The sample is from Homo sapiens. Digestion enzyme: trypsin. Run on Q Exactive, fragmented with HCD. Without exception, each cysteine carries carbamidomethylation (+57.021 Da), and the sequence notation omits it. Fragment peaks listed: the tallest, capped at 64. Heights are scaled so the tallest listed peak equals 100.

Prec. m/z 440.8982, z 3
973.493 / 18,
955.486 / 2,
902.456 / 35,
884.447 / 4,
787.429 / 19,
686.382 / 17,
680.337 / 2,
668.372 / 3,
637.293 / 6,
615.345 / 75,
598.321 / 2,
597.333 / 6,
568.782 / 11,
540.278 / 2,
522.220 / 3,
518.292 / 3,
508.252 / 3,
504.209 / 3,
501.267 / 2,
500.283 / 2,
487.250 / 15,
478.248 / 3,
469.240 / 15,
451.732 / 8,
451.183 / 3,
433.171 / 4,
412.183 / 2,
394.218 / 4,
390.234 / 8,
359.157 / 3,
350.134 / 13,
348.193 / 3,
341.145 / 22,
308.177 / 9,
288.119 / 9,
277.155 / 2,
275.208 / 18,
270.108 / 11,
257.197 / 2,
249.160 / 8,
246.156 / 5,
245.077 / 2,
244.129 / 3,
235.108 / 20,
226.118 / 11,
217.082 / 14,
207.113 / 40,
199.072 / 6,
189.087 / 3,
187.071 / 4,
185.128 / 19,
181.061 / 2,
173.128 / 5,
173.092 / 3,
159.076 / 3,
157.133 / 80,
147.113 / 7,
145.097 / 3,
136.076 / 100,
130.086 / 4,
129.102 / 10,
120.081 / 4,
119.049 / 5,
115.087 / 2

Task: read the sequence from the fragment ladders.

For precursor m/z 440.8982 and charge 3+: neutral mass 1319.673 Da.

y ladder, read from the C-terminal end, beginning with water plus a proton (19.018):
y1 147.113: +128.095 = K
y2 275.208: +128.095 = K
y3 390.234: +115.026 = D
y4 518.292: +128.058 = Q
y5 615.345: +97.053 = P
y6 686.382: +71.037 = A
y7 787.429: +101.047 = T
y8 902.456: +115.027 = D
y9 973.493: +71.037 = A
Taking the last y ion from MH+ leaves 347.19 = a gap (residues unknown)

The b ladder begins at 1.007 (a proton) and is read from the N-terminus:
b2 185.128: +184.121 = possibly A + L/I
b3 348.193: +163.065 = Y

So far the sequence reads {184.121}YADTAPQDKK, with masses in place of the unread parts.

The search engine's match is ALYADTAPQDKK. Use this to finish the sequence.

AL weighs 184.121, for the gap of 184.121.
Whole peptide: calculated 1319.672 Da, measured 1319.673.

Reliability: 0.99
Fragment assignments:
| m/z | ion |
|---|---|
| 129.102 | y1-H2O |
| 130.086 | y1-NH3 |
| 136.076 | imm(Y) |
| 145.097 | int. TA-CO |
| 147.113 | y1 |
| 157.133 | a2 |
| 159.076 | int. AD-CO |
| 173.092 | int. TA |
| 185.128 | b2 |
| 187.071 | int. AD |
| 189.087 | int. DT-CO |
| 199.072 | int. DT-H2O |
| 207.113 | int. YA-CO |
| 217.082 | int. DT |
| 226.118 | int. PQ |
| 235.108 | int. YA |
| 244.129 | int. DK |
| 249.160 | int. LY-CO |
| 257.197 | y2-H2O |
| 270.108 | int. ADT-H2O |
| 275.208 | y2 |
| 277.155 | int. LY |
| 288.119 | int. ADT |
| 308.177 | y5²⁺ |
| 341.145 | int. PQD |
| 348.193 | b3 |
| 350.134 | int. YAD |
| 359.157 | int. ADTA |
| 390.234 | y3 |
| 394.218 | y7²⁺ |
| 412.183 | int. APQD |
| 451.183 | int. YADT |
| 451.732 | y8²⁺ |
| 469.240 | int. PQDK |
| 478.248 | y9-H2O²⁺ |
| 487.250 | y9²⁺ |
| 500.283 | y4-H2O |
| 501.267 | y4-NH3 |
| 518.292 | y4 |
| 568.782 | y10²⁺ |
| 597.333 | y5-H2O |
| 598.321 | y5-NH3 |
| 615.345 | y5 |
| 668.372 | y6-H2O |
| 686.382 | y6 |
| 787.429 | y7 |
| 884.447 | y8-H2O |
| 902.456 | y8 |
| 955.486 | y9-H2O |
| 973.493 | y9 |